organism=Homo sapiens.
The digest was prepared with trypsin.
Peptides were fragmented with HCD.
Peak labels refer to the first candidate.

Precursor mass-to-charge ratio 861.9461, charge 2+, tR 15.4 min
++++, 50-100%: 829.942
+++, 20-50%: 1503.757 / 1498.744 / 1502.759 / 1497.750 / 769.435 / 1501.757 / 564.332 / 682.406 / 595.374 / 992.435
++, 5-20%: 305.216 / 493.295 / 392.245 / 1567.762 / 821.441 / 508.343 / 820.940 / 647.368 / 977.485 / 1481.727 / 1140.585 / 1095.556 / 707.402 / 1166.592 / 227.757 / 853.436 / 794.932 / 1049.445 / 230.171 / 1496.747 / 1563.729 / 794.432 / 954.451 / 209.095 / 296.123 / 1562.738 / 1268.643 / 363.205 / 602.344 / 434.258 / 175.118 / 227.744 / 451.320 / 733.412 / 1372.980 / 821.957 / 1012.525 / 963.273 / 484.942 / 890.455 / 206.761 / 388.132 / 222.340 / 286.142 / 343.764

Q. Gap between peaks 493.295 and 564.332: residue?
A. Difference 71.037, in line with alanine (A) (residue mass 71.037).

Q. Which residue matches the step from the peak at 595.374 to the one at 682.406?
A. The residue matching the gap of 87.032 is serine (S), residue mass 87.032.

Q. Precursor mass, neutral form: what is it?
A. 1721.878 Da = 2 × (m/z − 1.00728).

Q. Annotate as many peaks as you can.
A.
451.32	y1+
508.34	y2+
595.37	y3+
682.41	y4+
769.44	y5+
1012.53	y7+
392.25	b1+
493.30	b2+
564.33	b3+
954.45	b6+
1095.56	y8-CH4SO+
1166.59	y9-CH4SO+
647.37	b4-CH4SO+
890.46	b6-CH4SO+
977.49	b7-CH4SO+
829.94	p-CH4SO++
853.44	p-NH3++
305.22	tag ion

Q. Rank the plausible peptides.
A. [TMTpro]-STAM[Oxidation]NESSSGK[TMTpro] - confident

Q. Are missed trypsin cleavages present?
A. No missed cleavages.